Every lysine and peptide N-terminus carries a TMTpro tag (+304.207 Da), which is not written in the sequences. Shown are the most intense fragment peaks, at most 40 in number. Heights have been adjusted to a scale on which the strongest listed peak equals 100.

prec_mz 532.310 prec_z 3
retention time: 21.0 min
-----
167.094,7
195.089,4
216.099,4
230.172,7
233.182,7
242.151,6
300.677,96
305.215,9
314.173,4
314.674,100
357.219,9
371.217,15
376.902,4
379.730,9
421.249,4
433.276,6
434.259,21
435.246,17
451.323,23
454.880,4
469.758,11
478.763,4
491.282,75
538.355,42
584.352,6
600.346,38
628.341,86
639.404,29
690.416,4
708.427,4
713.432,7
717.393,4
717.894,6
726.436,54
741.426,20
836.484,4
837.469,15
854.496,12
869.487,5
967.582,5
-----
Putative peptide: EGHLQSTSK (0.99)
Elemental formula: C56[13C]14H117N15[15N]4O22
Ions assigned: 167.094 = internal-GH-CO, 195.089 = internal-GH, 216.099 = internal-QS, 242.151 = internal-LQ, 305.215 = whole tag, 314.674 = b3++, 371.217 = b4++, 434.259 = b1, 435.246 = b5++, 451.323 = y1, 469.758 = b6-H2O++, 478.763 = b6++, 491.282 = b2, 538.355 = y2, 600.346 = a3, 628.341 = b3, 639.404 = y3, 708.427 = y4-H2O, 713.432 = a4, 726.436 = y4, 741.426 = b4, 836.484 = y5-H2O, 837.469 = y5-NH3, 854.496 = y5, 869.487 = b5, 967.582 = y6

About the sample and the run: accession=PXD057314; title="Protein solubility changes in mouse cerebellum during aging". The sample was sourced from Mus musculus. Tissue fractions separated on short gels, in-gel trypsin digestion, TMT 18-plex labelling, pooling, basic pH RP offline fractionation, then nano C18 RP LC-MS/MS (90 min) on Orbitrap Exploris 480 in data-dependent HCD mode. Recorded for this sample: run type: fraction series; material: cerebellum; fraction: 64. Digestion: trypsin. Instrument: Orbitrap Exploris 480 (fragmentation by HCD).